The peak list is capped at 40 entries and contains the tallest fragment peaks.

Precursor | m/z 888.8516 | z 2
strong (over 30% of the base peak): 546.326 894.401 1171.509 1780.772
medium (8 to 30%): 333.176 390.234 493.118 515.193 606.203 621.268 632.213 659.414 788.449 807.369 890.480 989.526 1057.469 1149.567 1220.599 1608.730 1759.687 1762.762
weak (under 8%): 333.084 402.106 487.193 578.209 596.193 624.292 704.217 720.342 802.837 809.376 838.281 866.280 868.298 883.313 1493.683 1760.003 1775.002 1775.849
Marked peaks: 333.084 [b(3)], 333.176 [y(3)], 493.118 [b(4)], 578.209 [a(5)], 606.203 [b(5)], 621.268 [y(5)], 720.342 [y(6)], 802.837 [y(13)++], 807.369 [y(7)], 866.280 [b(7)-NH3], 883.313 [b(7)], 894.401 [y(8)], 1057.469 [y(9)], 1171.509 [y(10)]
Ranking:
#1 GDC[+57.0215]C[+57.0215]INYSSVC[+57.0215]QGEK 0.99
Calculated monoisotopic mass: 1775.6913 Da; Error: -1.5 ppm; Backbone bonds with an ion: 10 of 14; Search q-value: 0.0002; Neutral mass: 1775.689 Da

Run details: Taxonomy: Homo sapiens. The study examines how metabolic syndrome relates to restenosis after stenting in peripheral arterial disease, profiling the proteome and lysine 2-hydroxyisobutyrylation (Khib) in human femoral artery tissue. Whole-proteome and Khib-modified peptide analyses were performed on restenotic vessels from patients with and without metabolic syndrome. Proteolysis was carried out with trypsin. The data come from timsTOF Pro. These are deconvoluted peaks, so an ion of higher charge, the precursor included, can appear at its 1+ m/z.